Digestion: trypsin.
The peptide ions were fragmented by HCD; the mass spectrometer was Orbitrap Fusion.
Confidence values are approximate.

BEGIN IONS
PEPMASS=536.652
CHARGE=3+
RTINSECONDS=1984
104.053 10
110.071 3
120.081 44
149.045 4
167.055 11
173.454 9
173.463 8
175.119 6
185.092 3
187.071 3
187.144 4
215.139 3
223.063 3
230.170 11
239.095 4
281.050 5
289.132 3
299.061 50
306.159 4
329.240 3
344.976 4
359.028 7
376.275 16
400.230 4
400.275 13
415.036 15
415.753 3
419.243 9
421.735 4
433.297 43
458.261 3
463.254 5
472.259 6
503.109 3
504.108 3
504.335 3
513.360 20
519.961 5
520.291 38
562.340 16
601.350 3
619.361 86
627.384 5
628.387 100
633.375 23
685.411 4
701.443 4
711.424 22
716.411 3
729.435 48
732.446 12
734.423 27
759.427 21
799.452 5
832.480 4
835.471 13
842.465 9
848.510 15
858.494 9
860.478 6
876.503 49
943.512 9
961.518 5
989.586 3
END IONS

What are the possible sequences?
(tmt)-GLLDTFIGEGK(tmt)
Assignment confidence: 0.99
Alternative assignments: -

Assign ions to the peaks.
628.387 is b4 | 619.361 is y4 | 876.503 is b6 | 729.435 is b5 | 120.081 is Imm-F | 433.297 is y2 | 711.424 is b5-H2O | 513.360 is b3 | 562.340 is y3 | 376.275 is y1 | 848.510 is a6 | 400.275 is b2 | 732.446 is y5 | 230.170 is tag ion | 858.494 is b6-H2O | 701.443 is a5 | 601.350 is y4-H2O | 187.071 is internal-GE | 989.586 is b7

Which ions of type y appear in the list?
y1, y2, y3, y4 and y5.

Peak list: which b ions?
b2, b3, b4, b5, b6 and b7.

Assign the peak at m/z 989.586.
You are looking at b7 at m/z 989.586, which corresponds to the first 7 residues (GLLDTFI), charge 1+.

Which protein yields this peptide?
UTP--glucose-1-phosphate uridylyltransferase (UGP2, Q16851), residues 234 to 244.